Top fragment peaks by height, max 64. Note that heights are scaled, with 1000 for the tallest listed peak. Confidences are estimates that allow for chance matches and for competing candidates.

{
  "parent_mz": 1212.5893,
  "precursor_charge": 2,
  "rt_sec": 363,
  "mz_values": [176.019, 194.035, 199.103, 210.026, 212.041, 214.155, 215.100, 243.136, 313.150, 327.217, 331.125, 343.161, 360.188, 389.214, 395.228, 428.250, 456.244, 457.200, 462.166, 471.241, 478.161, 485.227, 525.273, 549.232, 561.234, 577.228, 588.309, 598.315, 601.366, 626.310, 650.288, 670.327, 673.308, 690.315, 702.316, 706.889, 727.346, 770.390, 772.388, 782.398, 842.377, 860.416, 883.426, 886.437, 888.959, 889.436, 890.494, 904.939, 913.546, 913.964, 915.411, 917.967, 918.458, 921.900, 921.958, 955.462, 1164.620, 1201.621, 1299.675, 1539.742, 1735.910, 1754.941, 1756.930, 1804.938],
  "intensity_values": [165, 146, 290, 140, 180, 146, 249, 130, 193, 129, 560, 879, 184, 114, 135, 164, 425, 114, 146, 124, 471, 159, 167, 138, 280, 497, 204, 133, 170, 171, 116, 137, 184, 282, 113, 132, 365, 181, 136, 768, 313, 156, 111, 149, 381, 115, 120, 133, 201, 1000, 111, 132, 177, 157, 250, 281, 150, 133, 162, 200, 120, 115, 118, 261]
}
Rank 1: SDQM(+15.99)VLPVPC(+57.02)LNVIN(+0.98)GGSHAGNK
Confidence: 0.90
Alternative assignments: n/a
Chemical formula: C101H166N30O35S2; Cleavages seen: 10 of 22; Taxon: Plasmodium falciparum
Marked peaks: 331.125 b3; 343.161 internal IN(+0.98)GG; 389.214 y4; 478.161 b4; 549.232 a5; 577.228 b5; 670.327 y7; 690.315 b6; 727.346 y8; 842.377 y9; 886.437 b8; 955.462 y10

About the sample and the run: The origin of the sample is Plasmodium falciparum 3D7. Conditions of this sample: strain: 3D7. Enzyme: trypsin. MS used: impact II.